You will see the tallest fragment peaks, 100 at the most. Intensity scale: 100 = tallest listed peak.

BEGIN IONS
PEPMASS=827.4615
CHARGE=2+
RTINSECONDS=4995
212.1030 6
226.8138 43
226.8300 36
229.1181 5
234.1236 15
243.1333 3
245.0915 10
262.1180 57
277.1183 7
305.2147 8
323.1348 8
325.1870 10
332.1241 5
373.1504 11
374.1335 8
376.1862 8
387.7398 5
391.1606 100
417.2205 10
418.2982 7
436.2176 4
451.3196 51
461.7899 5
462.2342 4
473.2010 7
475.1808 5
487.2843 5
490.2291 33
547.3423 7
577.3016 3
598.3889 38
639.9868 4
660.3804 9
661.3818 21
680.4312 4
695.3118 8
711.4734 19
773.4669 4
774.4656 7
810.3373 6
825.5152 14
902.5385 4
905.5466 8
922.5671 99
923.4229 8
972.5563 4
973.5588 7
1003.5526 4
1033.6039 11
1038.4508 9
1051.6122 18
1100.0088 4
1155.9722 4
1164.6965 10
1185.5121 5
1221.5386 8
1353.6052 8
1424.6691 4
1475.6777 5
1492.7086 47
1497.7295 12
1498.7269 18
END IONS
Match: NFEVIEPNLFK(+304.21)
Chance of being right: 99%
Modifications: a TMTpro tag on K11
Molecular formula: C72[13C]7H121N15[15N]2O21
Mass error: -0.8 ppm
Matched intensity: 61%
Bonds covered: 9 of 10
Protein: Pyruvate carboxylase (Bd3861, Q6MGR3)
Observed mass: 1652.908 Da
Ion assignments:
212.1030  int. PN
229.1181  int. EV
234.1236  a2
243.1333  int. IE
245.0915  b2-NH3
262.1180  b2
277.1183  int. FE
305.2147  cleaved tag
325.1870  int. PNL
373.1504  b3-H2O
374.1335  b3-NH3
376.1862  int. FEV
391.1606  b3
451.3196  y1
461.7899  y5^2
462.2342  a4
473.2010  b4-NH3
490.2291  b4
598.3889  y2
711.4734  y3
825.5152  y4
905.5466  y5-NH3
922.5671  y5
1033.6039  y6-H2O
1051.6122  y6
1164.6965  y7

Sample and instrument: Cleaved with trypsin. Acquired on Orbitrap Fusion Lumos.